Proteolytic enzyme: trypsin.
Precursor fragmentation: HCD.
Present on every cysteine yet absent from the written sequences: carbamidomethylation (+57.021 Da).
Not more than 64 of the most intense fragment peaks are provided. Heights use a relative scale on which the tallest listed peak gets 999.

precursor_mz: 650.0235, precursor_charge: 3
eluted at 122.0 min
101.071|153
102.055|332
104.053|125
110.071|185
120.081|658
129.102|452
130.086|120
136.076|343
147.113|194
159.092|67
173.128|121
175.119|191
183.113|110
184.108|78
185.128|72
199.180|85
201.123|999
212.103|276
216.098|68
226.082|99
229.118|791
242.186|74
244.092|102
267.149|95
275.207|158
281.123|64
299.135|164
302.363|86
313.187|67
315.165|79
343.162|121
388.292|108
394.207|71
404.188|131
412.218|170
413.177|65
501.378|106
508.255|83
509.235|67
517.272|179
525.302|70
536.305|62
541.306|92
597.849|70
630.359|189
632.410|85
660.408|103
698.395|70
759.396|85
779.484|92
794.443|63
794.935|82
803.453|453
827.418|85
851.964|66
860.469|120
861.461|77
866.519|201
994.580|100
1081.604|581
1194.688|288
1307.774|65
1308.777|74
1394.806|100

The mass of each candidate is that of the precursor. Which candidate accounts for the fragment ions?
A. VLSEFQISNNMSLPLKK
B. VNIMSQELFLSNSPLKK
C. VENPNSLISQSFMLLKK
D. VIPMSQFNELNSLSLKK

Candidate C. Compare the matched b and y ions: 3 for A, 3 for B, 18 for C and 3 for D.

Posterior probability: 99%
Fragment matches: [(201.123, "a2"), (229.118, "b2"), (120.081, "imm F"), (1081.604, "y9"), (803.453, "y14^2+"), (129.102, "y1-H2O"), (102.055, "imm E"), (1194.688, "y10"), (212.103, "NP internal"), (866.519, "y7"), (147.113, "y1"), (412.218, "PNSL internal"), (299.135, "PNS internal"), (275.207, "y2"), (101.071, "imm Q"), (104.053, "imm M"), (343.162, "b3"), (130.086, "y1-NH3"), (860.469, "y15^2+"), (388.292, "y3"), (501.378, "y4"), (244.092, "EN internal"), (1394.806, "y12"), (994.580, "y8"), (226.082, "EN-H2O internal"), (541.306, "y9^2+"), (779.484, "y6"), (632.410, "y5"), (794.935, "y14-NH3^2+"), (315.165, "a3"), (184.108, "NP-CO internal"), (242.186, "LK internal"), (1308.777, "y11 isotope"), (597.849, "y10^2+"), (525.302, "PNSLI internal"), (216.098, "SQ internal"), (851.964, "y15-NH3^2+"), (413.177, "NPNS internal"), (1307.774, "y11"), (281.123, "PNS-H2O internal"), (794.443, "y14-H2O^2+")]